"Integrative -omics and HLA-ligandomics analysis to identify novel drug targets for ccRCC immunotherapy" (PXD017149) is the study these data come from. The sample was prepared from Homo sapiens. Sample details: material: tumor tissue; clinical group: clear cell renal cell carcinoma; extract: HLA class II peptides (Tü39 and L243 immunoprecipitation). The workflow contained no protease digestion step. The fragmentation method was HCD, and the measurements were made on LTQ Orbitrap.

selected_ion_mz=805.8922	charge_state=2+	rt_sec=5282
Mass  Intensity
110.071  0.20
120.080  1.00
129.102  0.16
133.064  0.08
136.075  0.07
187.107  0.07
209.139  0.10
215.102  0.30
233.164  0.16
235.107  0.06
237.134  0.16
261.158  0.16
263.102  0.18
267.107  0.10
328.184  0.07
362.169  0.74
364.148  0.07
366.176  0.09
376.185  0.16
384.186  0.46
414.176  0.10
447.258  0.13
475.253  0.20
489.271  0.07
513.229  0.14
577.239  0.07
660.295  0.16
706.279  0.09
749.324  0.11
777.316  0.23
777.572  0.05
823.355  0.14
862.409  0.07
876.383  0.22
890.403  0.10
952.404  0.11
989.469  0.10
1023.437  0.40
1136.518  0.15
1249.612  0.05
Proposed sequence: VDFLIAEYFEHVE (99%)
PTMs: none | Neutral mass: 1609.770 Da | Residues whose order the peaks leave open: V1-D2, H11-E13
Interpreted peaks: 110.071 immonium H, 120.080 immonium F, 136.075 immonium Y, 187.107 a2, 209.139 internal HV-CO, 215.102 b2, 233.164 internal FL-CO, 235.107 internal DF-CO, 237.134 internal HV, 261.158 internal FL, 263.102 internal DF, 267.107 internal EH, 362.169 b3, 364.148 internal AEY, 366.176 y3-H2O, 376.185 internal DFL, 384.186 y3, 414.176 internal FEH, 447.258 a4, 475.253 b4, 489.271 internal DFLI, 513.229 y4, 577.239 internal YFEH, 660.295 y5, 823.355 y6, 952.404 y7, 1023.437 y8, 1136.518 y9, 1249.612 y10